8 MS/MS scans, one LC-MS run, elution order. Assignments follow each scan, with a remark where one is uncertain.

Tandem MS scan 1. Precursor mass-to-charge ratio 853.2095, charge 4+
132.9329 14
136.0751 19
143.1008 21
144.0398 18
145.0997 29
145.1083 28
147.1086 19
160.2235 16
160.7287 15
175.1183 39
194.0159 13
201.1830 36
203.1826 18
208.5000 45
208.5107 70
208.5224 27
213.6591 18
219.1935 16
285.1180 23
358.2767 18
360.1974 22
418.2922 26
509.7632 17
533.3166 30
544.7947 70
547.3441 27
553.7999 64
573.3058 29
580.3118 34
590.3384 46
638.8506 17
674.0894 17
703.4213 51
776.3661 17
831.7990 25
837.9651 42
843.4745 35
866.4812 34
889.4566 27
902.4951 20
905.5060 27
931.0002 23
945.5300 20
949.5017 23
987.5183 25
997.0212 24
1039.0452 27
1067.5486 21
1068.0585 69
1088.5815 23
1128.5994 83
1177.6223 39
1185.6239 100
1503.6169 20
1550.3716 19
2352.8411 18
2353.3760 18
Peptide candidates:
  [iTRAQ8plex]-IDLGTTNSAVAAMEGGK[iTRAQ8plex]PTVITNAEGQR (confidence 85%)
Share of listed intensity explained: 35% | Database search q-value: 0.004 | Specificity: one end was not made by the enzyme
Fragment assignments:
132.9329 14 ?
136.0751 19 ?
143.1008 21 ?
144.0398 18 ?
145.0997 29 ?
145.1083 28 ?
147.1086 19 ?
160.2235 16 ?
160.7287 15 ?
175.1183 39 y_1
194.0159 13 ?
201.1830 36 ?
203.1826 18 ?
208.5000 45 ?
208.5107 70 ?
208.5224 27 ?
213.6591 18 ?
219.1935 16 ?
285.1180 23 ?
358.2767 18 ?
360.1974 22 y_3
418.2922 26 b_1
509.7632 17 ?
533.3166 30 b_2
544.7947 70 y_10(2+)
547.3441 27 internal-GGK[iTRAQ8plex]
553.7999 64 ?
573.3058 29 ?
580.3118 34 ?
590.3384 46 ?
638.8506 17 ?
674.0894 17 ?
703.4213 51 b_4
776.3661 17 ?
831.7990 25 ?
837.9651 42 y_13(2+)
843.4745 35 ?
866.4812 34 y_14(2+)
889.4566 27 ?
902.4951 20 ?
905.5060 27 b_6
931.0002 23 y_15(2+)
945.5300 20 ?
949.5017 23 ?
987.5183 25 y_9
997.0212 24 ?
1039.0452 27 ?
1067.5486 21 y_18(2+)
1068.0585 69 ?
1088.5815 23 y_10
1128.5994 83 ?
1177.6223 39 b_9
1185.6239 100 y_11
1503.6169 20 ?
1550.3716 19 ?
2352.8411 18 ?
2353.3760 18 ?

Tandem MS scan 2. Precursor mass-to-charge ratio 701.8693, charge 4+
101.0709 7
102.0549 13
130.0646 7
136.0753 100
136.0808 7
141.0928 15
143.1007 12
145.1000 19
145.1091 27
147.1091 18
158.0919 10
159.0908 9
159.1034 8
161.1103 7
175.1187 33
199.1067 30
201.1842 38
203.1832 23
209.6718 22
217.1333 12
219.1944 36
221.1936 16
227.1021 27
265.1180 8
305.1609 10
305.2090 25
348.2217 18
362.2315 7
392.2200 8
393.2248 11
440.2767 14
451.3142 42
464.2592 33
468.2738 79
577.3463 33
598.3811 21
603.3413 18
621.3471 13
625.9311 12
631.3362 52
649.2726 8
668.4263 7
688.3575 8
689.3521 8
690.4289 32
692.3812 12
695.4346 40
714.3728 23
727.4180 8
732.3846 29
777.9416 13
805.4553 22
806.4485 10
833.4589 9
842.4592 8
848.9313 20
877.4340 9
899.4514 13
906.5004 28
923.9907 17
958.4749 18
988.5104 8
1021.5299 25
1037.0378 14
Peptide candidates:
  [iTRAQ8plex]-YYTPEYETK[iTRAQ8plex]DTDILAAFR (confidence 99%)
Share of listed intensity explained: 58% | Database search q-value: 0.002 | Specificity: one end was not made by the enzyme
Fragment assignments:
101.0709 7 ?
102.0549 13 imm. E
130.0646 7 ?
136.0753 100 imm. Y
136.0808 7 ?
141.0928 15 ?
143.1007 12 ?
145.1000 19 ?
145.1091 27 ?
147.1091 18 ?
158.0919 10 y_1-NH3
159.0908 9 ?
159.1034 8 ?
161.1103 7 ?
175.1187 33 y_1
199.1067 30 internal-TP
201.1842 38 ?
203.1832 23 ?
209.6718 22 ?
217.1333 12 ?
219.1944 36 ?
221.1936 16 ?
227.1021 27 internal-PE
265.1180 8 internal-YT
305.1609 10 y_2-NH3
305.2090 25 cleaved tag
348.2217 18 ?
362.2315 7 ?
392.2200 8 ?
393.2248 11 y_3
440.2767 14 a_1
451.3142 42 ?
464.2592 33 y_4
468.2738 79 b_1
577.3463 33 y_5
598.3811 21 ?
603.3413 18 a_2
621.3471 13 ?
625.9311 12 ?
631.3362 52 b_2
649.2726 8 ?
668.4263 7 ?
688.3575 8 ?
689.3521 8 ?
690.4289 32 y_6
692.3812 12 ?
695.4346 40 ?
714.3728 23 b_3-H2O
727.4180 8 y_10(2+)
732.3846 29 b_3
777.9416 13 y_11(2+)
805.4553 22 y_7
806.4485 10 ?
833.4589 9 y_12-H2O(2+)
842.4592 8 y_12(2+)
848.9313 20 ?
877.4340 9 ?
899.4514 13 ?
906.5004 28 y_8
923.9907 17 y_13(2+)
958.4749 18 b_5
988.5104 8 y_14(2+)
1021.5299 25 y_9
1037.0378 14 y_15(2+)

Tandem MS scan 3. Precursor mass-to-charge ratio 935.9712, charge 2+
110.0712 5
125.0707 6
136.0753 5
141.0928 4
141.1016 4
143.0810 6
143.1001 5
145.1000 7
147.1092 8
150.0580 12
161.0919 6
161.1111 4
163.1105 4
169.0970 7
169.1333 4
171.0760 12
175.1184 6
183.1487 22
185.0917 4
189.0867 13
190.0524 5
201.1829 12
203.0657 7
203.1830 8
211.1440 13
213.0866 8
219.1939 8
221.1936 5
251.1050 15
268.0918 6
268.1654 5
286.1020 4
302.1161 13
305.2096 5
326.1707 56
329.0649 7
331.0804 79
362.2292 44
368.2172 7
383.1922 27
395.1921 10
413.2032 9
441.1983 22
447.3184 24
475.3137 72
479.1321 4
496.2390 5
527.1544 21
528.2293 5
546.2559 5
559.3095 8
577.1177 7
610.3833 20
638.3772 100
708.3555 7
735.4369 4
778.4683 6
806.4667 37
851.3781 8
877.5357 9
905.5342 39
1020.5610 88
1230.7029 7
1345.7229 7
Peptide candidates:
  [iTRAQ8plex]-GIYPAVDPLDSTSTM (confidence 99%)
Share of listed intensity explained: 71% | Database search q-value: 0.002 | Specificity: one end was not made by the enzyme
Fragment assignments:
110.0712 5 ?
125.0707 6 ?
136.0753 5 imm. Y
141.0928 4 ?
141.1016 4 internal-PA-CO
143.0810 6 ?
143.1001 5 ?
145.1000 7 ?
147.1092 8 ?
150.0580 12 y_1
161.0919 6 internal-ST-CO
161.1111 4 ?
163.1105 4 ?
169.0970 7 internal-PA
169.1333 4 ?
171.0760 12 internal-ST-H2O
175.1184 6 ?
183.1487 22 internal-PL-CO
185.0917 4 internal-DP-CO
189.0867 13 internal-ST
190.0524 5 ?
201.1829 12 ?
203.0657 7 internal-DS
203.1830 8 ?
211.1440 13 internal-PL
213.0866 8 internal-DP
219.1939 8 ?
221.1936 5 ?
251.1050 15 y_2
268.0918 6 ?
268.1654 5 internal-PAV
286.1020 4 ?
302.1161 13 ?
305.2096 5 cleaved tag
326.1707 56 internal-DPL
329.0649 7 ?
331.0804 79 ?
362.2292 44 b_1
368.2172 7 ?
383.1922 27 internal-PAVD
395.1921 10 ?
413.2032 9 internal-PLDS
441.1983 22 internal-DPLD
447.3184 24 a_2
475.3137 72 b_2
479.1321 4 ?
496.2390 5 ?
527.1544 21 ?
528.2293 5 ?
546.2559 5 ?
559.3095 8 ?
577.1177 7 ?
610.3833 20 a_3
638.3772 100 b_3
708.3555 7 ?
735.4369 4 b_4
778.4683 6 a_5
806.4667 37 b_5
851.3781 8 y_8
877.5357 9 a_6
905.5342 39 b_6
1020.5610 88 b_7
1230.7029 7 b_9
1345.7229 7 b_10

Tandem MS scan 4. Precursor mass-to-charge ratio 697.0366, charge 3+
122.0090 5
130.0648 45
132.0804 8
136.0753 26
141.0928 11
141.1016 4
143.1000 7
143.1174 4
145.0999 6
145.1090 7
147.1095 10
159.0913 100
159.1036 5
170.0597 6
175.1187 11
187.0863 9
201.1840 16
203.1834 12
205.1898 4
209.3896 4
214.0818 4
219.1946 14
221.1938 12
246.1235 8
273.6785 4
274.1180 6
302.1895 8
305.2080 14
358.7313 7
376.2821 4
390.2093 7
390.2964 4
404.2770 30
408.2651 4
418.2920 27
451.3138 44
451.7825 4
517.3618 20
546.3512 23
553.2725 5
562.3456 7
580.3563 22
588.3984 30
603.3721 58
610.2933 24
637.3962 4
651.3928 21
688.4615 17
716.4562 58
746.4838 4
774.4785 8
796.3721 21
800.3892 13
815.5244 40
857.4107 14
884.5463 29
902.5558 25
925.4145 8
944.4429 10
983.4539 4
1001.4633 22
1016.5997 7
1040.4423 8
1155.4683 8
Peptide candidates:
  [iTRAQ8plex]-LQGIVSWGSGC[Methylthio]AQ[Deamidated]K[iTRAQ8plex] (confidence 99%)
Share of listed intensity explained: 56% | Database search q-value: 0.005 | Source protein: Serine protease 1 (PRSS1, P00760) | Protein positions: 210-223 | Organism: Bos taurus
Fragment assignments:
122.0090 5 ?
130.0648 45 ?
132.0804 8 ?
136.0753 26 ?
141.0928 11 ?
141.1016 4 ?
143.1000 7 ?
143.1174 4 ?
145.0999 6 ?
145.1090 7 ?
147.1095 10 ?
159.0913 100 imm. W
159.1036 5 ?
170.0597 6 ?
175.1187 11 ?
187.0863 9 ?
201.1840 16 ?
203.1834 12 ?
205.1898 4 ?
209.3896 4 ?
214.0818 4 ?
219.1946 14 ?
221.1938 12 ?
246.1235 8 internal-SW-CO
273.6785 4 ?
274.1180 6 internal-SW
302.1895 8 ?
305.2080 14 cleaved tag
358.7313 7 ?
376.2821 4 ?
390.2093 7 ?
390.2964 4 a_1
404.2770 30 ?
408.2651 4 ?
418.2920 27 b_1
451.3138 44 y_1
451.7825 4 ?
517.3618 20 ?
546.3512 23 b_2
553.2725 5 ?
562.3456 7 y_2-H2O
580.3563 22 y_2
588.3984 30 ?
603.3721 58 b_3
610.2933 24 ?
637.3962 4 ?
651.3928 21 y_3
688.4615 17 a_4
716.4562 58 b_4
746.4838 4 ?
774.4785 8 ?
796.3721 21 ?
800.3892 13 y_4
815.5244 40 b_5
857.4107 14 y_5
884.5463 29 b_6-H2O
902.5558 25 b_6
925.4145 8 ?
944.4429 10 y_6
983.4539 4 y_7-H2O
1001.4633 22 y_7
1016.5997 7 ?
1040.4423 8 ?
1155.4683 8 ?

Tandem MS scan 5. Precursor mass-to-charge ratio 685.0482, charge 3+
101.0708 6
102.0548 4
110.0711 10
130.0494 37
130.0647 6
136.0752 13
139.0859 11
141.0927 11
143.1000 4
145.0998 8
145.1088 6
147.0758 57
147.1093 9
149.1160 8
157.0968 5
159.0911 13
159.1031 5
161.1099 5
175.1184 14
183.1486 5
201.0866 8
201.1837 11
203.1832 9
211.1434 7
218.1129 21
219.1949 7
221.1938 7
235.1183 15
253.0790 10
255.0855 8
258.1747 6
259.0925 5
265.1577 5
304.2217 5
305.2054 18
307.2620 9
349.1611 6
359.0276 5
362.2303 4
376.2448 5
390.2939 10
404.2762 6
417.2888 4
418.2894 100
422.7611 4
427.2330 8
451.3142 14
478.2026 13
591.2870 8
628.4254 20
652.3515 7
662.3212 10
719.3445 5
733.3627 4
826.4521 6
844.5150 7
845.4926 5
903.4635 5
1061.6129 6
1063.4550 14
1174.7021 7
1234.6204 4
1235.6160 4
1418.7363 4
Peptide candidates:
  [iTRAQ8plex]-IPLFSAAGLPHNEIAAQ (confidence 85%)
Share of listed intensity explained: 53% | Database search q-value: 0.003 | Specificity: one end was not made by the enzyme
Fragment assignments:
101.0708 6 imm. Q
102.0548 4 imm. E
110.0711 10 imm. H
130.0494 37 y_1-NH3
130.0647 6 ?
136.0752 13 ?
139.0859 11 ?
141.0927 11 ?
143.1000 4 ?
145.0998 8 ?
145.1088 6 ?
147.0758 57 y_1
147.1093 9 ?
149.1160 8 ?
157.0968 5 ?
159.0911 13 ?
159.1031 5 ?
161.1099 5 ?
175.1184 14 ?
183.1486 5 internal-PL-CO
201.0866 8 y_2-NH3
201.1837 11 ?
203.1832 9 ?
211.1434 7 internal-PL
218.1129 21 y_2
219.1949 7 ?
221.1938 7 ?
235.1183 15 internal-PH
253.0790 10 ?
255.0855 8 ?
258.1747 6 ?
259.0925 5 ?
265.1577 5 ?
304.2217 5 ?
305.2054 18 ?
307.2620 9 ?
349.1611 6 internal-PHN
359.0276 5 ?
362.2303 4 ?
376.2448 5 ?
390.2939 10 a_1
404.2762 6 ?
417.2888 4 ?
418.2894 100 b_1
422.7611 4 ?
427.2330 8 ?
451.3142 14 ?
478.2026 13 internal-PHNE
591.2870 8 internal-PHNEI
628.4254 20 b_3
652.3515 7 ?
662.3212 10 internal-PHNEIA
719.3445 5 ?
733.3627 4 ?
826.4521 6 b_13(2+)
844.5150 7 b_5-H2O
845.4926 5 ?
903.4635 5 ?
1061.6129 6 b_8
1063.4550 14 ?
1174.7021 7 b_9
1234.6204 4 ?
1235.6160 4 ?
1418.7363 4 ?

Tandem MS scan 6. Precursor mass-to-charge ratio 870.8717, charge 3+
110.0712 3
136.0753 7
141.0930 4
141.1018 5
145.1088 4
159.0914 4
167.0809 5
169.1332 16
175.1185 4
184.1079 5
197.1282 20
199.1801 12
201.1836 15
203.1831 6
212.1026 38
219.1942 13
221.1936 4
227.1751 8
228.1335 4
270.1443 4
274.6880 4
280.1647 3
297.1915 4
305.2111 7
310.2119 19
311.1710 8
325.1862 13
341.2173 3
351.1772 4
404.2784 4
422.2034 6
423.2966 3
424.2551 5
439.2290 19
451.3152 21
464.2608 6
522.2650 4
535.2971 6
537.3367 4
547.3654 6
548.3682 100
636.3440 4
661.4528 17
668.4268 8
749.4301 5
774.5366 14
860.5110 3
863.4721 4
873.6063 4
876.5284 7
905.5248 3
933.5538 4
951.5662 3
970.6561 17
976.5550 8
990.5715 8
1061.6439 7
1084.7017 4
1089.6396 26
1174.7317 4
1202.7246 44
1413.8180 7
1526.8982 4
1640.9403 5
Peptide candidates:
  LLAGVTIAHGGVIPNINPVLLPK[iTRAQ8plex] (confidence 50%)
  LLAGVTIAHGGVLPNINPVLLPK[iTRAQ8plex] (confidence 50%)
Fragment assignments (top candidate):
110.0712 3 imm. H
136.0753 7 ?
141.0930 4 ?
141.1018 5 ?
145.1088 4 ?
159.0914 4 ?
167.0809 5 ?
169.1332 16 internal-PV-CO
175.1185 4 ?
184.1079 5 internal-PN-CO
197.1282 20 internal-PV
199.1801 12 a_2
201.1836 15 ?
203.1831 6 ?
212.1026 38 internal-PN
219.1942 13 ?
221.1936 4 ?
227.1751 8 b_2
228.1335 4 internal-NI
270.1443 4 ?
274.6880 4 y_2(2+)
280.1647 3 ?
297.1915 4 ?
305.2111 7 cleaved tag
310.2119 19 internal-VIP
311.1710 8 internal-NPV
325.1862 13 internal-IPN
341.2173 3 internal-LAGV
351.1772 4 internal-HGGV
404.2784 4 ?
422.2034 6 ?
423.2966 3 internal-PVLL
424.2551 5 internal-VIPN
439.2290 19 internal-PNIN
451.3152 21 y_1
464.2608 6 ?
522.2650 4 ?
535.2971 6 ?
537.3367 4 b_6-H2O
547.3654 6 ?
548.3682 100 y_2
636.3440 4 ?
661.4528 17 y_3
668.4268 8 b_7
749.4301 5 ?
774.5366 14 y_4
860.5110 3 ?
863.4721 4 ?
873.6063 4 y_5
876.5284 7 b_9
905.5248 3 ?
933.5538 4 b_10
951.5662 3 ?
970.6561 17 y_6
976.5550 8 ?
990.5715 8 b_11
1061.6439 7 a_12
1084.7017 4 y_7
1089.6396 26 b_12
1174.7317 4 a_13
1202.7246 44 b_13
1413.8180 7 b_15
1526.8982 4 b_16
1640.9403 5 b_17

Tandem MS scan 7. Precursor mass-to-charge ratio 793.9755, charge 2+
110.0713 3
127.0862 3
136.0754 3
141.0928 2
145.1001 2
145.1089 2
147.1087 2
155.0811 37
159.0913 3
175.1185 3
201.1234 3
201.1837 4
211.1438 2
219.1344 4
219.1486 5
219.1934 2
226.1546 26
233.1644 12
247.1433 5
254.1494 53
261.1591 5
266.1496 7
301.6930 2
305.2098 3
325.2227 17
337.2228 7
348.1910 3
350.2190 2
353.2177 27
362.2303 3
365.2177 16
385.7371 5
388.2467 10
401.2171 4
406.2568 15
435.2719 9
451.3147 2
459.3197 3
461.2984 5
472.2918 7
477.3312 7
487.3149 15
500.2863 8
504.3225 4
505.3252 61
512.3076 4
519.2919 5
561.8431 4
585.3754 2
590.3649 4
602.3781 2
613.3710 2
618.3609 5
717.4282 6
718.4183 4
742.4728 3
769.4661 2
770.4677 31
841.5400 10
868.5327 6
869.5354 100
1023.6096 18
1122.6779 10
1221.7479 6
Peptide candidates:
  [iTRAQ8plex]-TVPPAVPGVVFLS (confidence 99%)
Share of listed intensity explained: 74% | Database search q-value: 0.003 | Specificity: one end was not made by the enzyme
Fragment assignments:
110.0713 3 ?
127.0862 3 internal-PG-CO
136.0754 3 ?
141.0928 2 ?
145.1001 2 ?
145.1089 2 ?
147.1087 2 ?
155.0811 37 internal-PG
159.0913 3 ?
175.1185 3 ?
201.1234 3 y_2-H2O
201.1837 4 ?
211.1438 2 ?
219.1344 4 y_2
219.1486 5 internal-VF-CO
219.1934 2 ?
226.1546 26 ?
233.1644 12 internal-FL-CO
247.1433 5 internal-VF
254.1494 53 internal-VPG
261.1591 5 internal-FL
266.1496 7 internal-PPA
301.6930 2 ?
305.2098 3 cleaved tag
325.2227 17 ?
337.2228 7 ?
348.1910 3 y_3-H2O
350.2190 2 ?
353.2177 27 internal-VPGV
362.2303 3 ?
365.2177 16 internal-VPPA
385.7371 5 ?
388.2467 10 ?
401.2171 4 ?
406.2568 15 b_1
435.2719 9 ?
451.3147 2 ?
459.3197 3 ?
461.2984 5 ?
472.2918 7 ?
477.3312 7 a_2
487.3149 15 b_2-H2O
500.2863 8 internal-PGVVF
504.3225 4 ?
505.3252 61 b_2
512.3076 4 ?
519.2919 5 internal-PPAVPG
561.8431 4 ?
585.3754 2 ?
590.3649 4 ?
602.3781 2 b_3
613.3710 2 internal-PGVVFL
618.3609 5 ?
717.4282 6 ?
718.4183 4 y_7
742.4728 3 a_5
769.4661 2 ?
770.4677 31 b_5
841.5400 10 a_6
868.5327 6 ?
869.5354 100 b_6
1023.6096 18 b_8
1122.6779 10 b_9
1221.7479 6 b_10

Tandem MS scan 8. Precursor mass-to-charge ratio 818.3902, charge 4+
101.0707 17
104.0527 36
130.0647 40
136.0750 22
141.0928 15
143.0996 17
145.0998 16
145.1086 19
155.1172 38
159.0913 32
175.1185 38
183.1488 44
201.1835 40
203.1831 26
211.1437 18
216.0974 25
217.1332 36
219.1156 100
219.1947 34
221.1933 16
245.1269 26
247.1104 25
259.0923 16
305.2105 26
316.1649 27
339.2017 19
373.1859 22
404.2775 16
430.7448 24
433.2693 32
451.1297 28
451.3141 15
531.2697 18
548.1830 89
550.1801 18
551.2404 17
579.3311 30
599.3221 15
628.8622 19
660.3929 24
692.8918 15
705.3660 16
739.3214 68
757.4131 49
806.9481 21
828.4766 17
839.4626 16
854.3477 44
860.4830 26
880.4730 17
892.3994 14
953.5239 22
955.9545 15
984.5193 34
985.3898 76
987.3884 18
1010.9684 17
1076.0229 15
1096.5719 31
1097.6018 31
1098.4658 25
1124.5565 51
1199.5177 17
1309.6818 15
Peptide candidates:
  M[Oxidation]VPFAGWSMPIQYK[iTRAQ8plex]DTIMDSTLNC[Methylthio]R (confidence 85%)
Share of listed intensity explained: 39% | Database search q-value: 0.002
Fragment assignments:
101.0707 17 imm. Q
104.0527 36 imm. M
130.0647 40 ?
136.0750 22 imm. Y
141.0928 15 ?
143.0996 17 ?
145.0998 16 ?
145.1086 19 ?
155.1172 38 ?
159.0913 32 imm. W
175.1185 38 y_1
183.1488 44 ?
201.1835 40 ?
203.1831 26 ?
211.1437 18 ?
216.0974 25 ?
217.1332 36 ?
219.1156 100 a_2
219.1947 34 ?
221.1933 16 ?
245.1269 26 ?
247.1104 25 b_2
259.0923 16 ?
305.2105 26 cleaved tag
316.1649 27 a_3
339.2017 19 internal-PIQ
373.1859 22 internal-PFAG
404.2775 16 ?
430.7448 24 ?
433.2693 32 ?
451.1297 28 ?
451.3141 15 ?
531.2697 18 ?
548.1830 89 ?
550.1801 18 ?
551.2404 17 y_4
579.3311 30 ?
599.3221 15 ?
628.8622 19 ?
660.3929 24 ?
692.8918 15 ?
705.3660 16 ?
739.3214 68 y_6
757.4131 49 ?
806.9481 21 ?
828.4766 17 ?
839.4626 16 ?
854.3477 44 y_7
860.4830 26 ?
880.4730 17 ?
892.3994 14 b_8
953.5239 22 ?
955.9545 15 ?
984.5193 34 ?
985.3898 76 y_8
987.3884 18 ?
1010.9684 17 y_14-NH3(2+)
1076.0229 15 y_15(2+)
1096.5719 31 ?
1097.6018 31 ?
1098.4658 25 y_9
1124.5565 51 y_16(2+)
1199.5177 17 y_10
1309.6818 15 ?

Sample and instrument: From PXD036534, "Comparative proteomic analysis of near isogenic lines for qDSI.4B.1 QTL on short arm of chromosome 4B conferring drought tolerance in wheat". This one is from Triticum aestivum. The digest was prepared with trypsin. Instrument: Q Exactive HF.